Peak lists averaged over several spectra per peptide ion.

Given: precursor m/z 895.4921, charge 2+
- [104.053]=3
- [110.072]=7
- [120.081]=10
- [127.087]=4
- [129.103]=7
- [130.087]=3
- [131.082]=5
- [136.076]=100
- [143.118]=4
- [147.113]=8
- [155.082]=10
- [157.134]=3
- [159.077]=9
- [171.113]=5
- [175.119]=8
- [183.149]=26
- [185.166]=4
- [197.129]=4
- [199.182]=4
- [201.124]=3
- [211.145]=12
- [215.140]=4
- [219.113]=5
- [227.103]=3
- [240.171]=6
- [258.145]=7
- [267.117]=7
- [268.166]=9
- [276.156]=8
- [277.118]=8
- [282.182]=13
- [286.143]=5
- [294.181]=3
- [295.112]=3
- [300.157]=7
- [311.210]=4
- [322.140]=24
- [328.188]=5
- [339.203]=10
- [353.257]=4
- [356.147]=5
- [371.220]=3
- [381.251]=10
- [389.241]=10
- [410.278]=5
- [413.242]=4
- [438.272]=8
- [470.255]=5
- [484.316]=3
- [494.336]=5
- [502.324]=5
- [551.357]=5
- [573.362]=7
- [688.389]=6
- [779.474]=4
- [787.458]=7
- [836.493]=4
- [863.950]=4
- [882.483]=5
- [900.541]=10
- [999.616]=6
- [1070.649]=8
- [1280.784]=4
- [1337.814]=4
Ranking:
1. SAYMGPIAVLVDAIIEK (confidence 99%)
Modifications: none; Formula: C82H136N18O24S; Calculated mass: 1788.9696 Da; Matched intensity: 75%; Backbone bonds with an ion: 14 of 16; Protein: PTS system galactitol-specific EIIC component (gatC, P69831); Protein's organism: Escherichia coli; Residues whose order the peaks leave open: S1-A2, P6-I7
Fragment annotation: 136.076 is imm. Y; 183.149 is int. PI-28; 322.140 is b3; 282.182 is int. PIA; 211.145 is int. PI; 381.251 is int. PIAV; 389.241 is y3; 155.082 is int. GP; 339.203 is int. GPIA; 900.541 is y8; 268.166 is int. GPI; 159.077 is b2; 147.113 is y1; 276.156 is y2; 1070.649 is y10; 573.362 is y5; 129.103 is y1-18; 258.145 is y2-18; 787.458 is y7; 300.157 is int. DAI; 267.117 is int. YM-28; 688.389 is y6; 999.616 is y9; 494.336 is int. PIAVL; 502.324 is y4; 171.113 is int. AV; 131.082 is a2; 286.143 is int. VDA; 328.188 is int. LVD; 127.087 is int. GP-28; 1280.784 is y12; 1337.814 is y13; 413.242 is int. DAII; 143.118 is int. AV-28; 295.112 is int. YM; 484.316 is y4-18; 130.087 is y1-17; 104.053 is imm. M

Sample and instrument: The sample comes from Escherichia coli. Fragmentation technique: HCD.